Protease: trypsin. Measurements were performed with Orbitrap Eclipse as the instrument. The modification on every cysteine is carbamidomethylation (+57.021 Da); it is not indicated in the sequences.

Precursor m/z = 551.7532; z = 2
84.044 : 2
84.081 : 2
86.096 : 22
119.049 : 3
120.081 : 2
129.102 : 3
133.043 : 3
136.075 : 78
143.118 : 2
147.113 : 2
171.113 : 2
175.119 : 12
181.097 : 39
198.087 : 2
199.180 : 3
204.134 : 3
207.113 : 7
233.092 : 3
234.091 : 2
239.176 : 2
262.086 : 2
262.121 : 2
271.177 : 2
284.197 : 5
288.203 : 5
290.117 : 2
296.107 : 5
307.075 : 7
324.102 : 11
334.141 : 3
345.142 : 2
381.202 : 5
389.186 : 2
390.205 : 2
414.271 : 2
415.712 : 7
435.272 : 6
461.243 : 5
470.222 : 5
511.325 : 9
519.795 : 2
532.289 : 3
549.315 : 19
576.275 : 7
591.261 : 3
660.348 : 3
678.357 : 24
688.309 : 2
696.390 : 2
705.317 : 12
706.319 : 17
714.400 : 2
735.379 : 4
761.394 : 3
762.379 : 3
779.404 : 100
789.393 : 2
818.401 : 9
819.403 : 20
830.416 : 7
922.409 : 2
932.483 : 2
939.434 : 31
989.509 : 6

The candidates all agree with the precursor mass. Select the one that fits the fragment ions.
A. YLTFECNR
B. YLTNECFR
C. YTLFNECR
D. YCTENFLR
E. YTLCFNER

D fits best. b and y ions matched to peaks: 3 for A, 3 for B, 3 for C, 10 for D and 3 for E.

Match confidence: confident
Marked peaks: 84.044 immonium E-H2O | 86.096 immonium L/I | 120.081 immonium F | 133.043 immonium C(cam) | 136.075 immonium Y | 175.119 y1 | 234.091 internal CT-CO | 262.086 internal CT | 262.121 internal NF | 271.177 y2-NH3 | 288.203 y2 | 296.107 a2 | 324.102 b2 | 345.142 internal TEN | 381.202 y6-H2O++ | 390.205 y6++ | 435.272 y3 | 470.222 y7++ | 532.289 y4-NH3 | 549.315 y4 | 660.348 y5-H2O | 678.357 y5 | 761.394 y6-H2O | 762.379 y6-NH3 | 779.404 y6 | 922.409 y7-NH3 | 939.434 y7
Apparently also in the isolation window: LGIIEDATNR [z=2] - 171.113 b2 | 284.197 b3 | 576.275 y5 | 705.317 y6 | 818.401 y7